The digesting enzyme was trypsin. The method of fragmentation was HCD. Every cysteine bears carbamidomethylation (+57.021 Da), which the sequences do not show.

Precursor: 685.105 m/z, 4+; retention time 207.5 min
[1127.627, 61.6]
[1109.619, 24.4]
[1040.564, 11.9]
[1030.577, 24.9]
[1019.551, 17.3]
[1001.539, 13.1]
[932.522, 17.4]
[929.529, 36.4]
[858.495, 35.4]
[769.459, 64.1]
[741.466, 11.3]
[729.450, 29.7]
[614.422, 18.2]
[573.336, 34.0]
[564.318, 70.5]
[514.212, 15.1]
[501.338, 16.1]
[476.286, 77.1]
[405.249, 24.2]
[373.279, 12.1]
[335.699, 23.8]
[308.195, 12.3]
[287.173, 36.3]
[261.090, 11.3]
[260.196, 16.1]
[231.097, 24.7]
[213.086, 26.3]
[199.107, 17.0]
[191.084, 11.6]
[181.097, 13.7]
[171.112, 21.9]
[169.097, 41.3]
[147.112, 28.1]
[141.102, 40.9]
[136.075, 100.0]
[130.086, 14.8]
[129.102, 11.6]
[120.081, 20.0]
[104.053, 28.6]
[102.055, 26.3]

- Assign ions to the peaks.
  147.112  y(1) +K
260.196  y(2) +L
373.279  y(3) +L
501.338  y(4) +Q
614.422  y(5) +I
729.450  y(6) +D
858.495  y(7) +E
929.529  y(8) +A
1030.577  y(9) +T
1127.627  y(10) +P
564.318  y(10)++
169.097  b(2) +AP
476.286  b(5) +PPL
573.336  b(6) +P
769.459  b(8) +PV
932.522  b(9) +Y
1019.551  b(10) +S
129.102  y(1)-H2O
130.086  y(1)-NH3
1109.619  y(10)-H2O
1001.539  b(10)-H2O
141.102  a(2)
741.466  a(8)
171.112  int. TP-CO
181.097  int. TP-H2O
199.107  int. TP
213.086  int. ET-H2O
231.097  int. ET
261.090  int. ME
308.195  int. PPL
405.249  int. PPPL
514.212  int. PTAED
102.055  Imm-E
104.053  Imm-M
136.075  Imm-Y

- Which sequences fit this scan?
    APPPLPPVYSMETETPTAEDIQLLK (confident, 98%)

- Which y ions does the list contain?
  y1, y2, y3, y4, y5, y6, y7, y8, y9 and y10.

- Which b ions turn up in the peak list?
  b2, b5, b6, b8, b9 and b10.

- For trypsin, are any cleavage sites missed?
  Zero missed sites.

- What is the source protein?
  Serine/threonine-protein phosphatase 2A 56 kDa regulatory subunit delta isoform (PPP2R5D, Q14738), residues 524 to 548.